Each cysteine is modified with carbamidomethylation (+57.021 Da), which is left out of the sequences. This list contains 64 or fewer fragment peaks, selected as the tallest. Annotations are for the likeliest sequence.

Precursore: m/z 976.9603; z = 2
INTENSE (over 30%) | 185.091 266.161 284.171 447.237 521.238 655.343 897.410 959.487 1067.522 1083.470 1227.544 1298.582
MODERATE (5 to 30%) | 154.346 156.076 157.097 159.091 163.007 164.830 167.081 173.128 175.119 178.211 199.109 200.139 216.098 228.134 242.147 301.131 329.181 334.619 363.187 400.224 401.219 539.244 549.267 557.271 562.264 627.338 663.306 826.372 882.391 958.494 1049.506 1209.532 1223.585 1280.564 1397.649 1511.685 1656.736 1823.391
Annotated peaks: a2 = 157.10, b2-H2O = 167.08, b2 = 185.09, y2-H2O = 266.16, y2 = 284.17, internal YH = 301.13, y3 = 447.24, b6-NH3 = 539.24, y4 = 562.26, b7 = 655.34, y5 = 663.31, y6 = 826.37, y7 = 897.41, y9-H2O = 1049.51, y9 = 1067.52, y10-H2O = 1209.53, y10 = 1227.54, y11-H2O = 1280.56, y11 = 1298.58, y12 = 1397.65, y13 = 1511.69
Putative peptide: PSLGSNVACGLAYTDYHK, probability 99%
Modifications: only the fixed ones
Theoretical neutral mass: 1951.9098 Da
Precursor error: -1.9 ppm
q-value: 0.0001
Protein match: 2-hydroxyacyl-CoA lyase 2 (ILVBL, A1L0T0)
Position in protein: 560-577
Taxon: Homo sapiens
Observed mass: 1951.906 Da
Peptide ends: one end was not made by the enzyme
Order not fixed by the main ion series: P1-S2, L3-S5, G10-L11, H17-K18

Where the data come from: Material from Homo sapiens was analysed. Cleavage enzyme: trypsin. Data were collected on Orbitrap Fusion Lumos.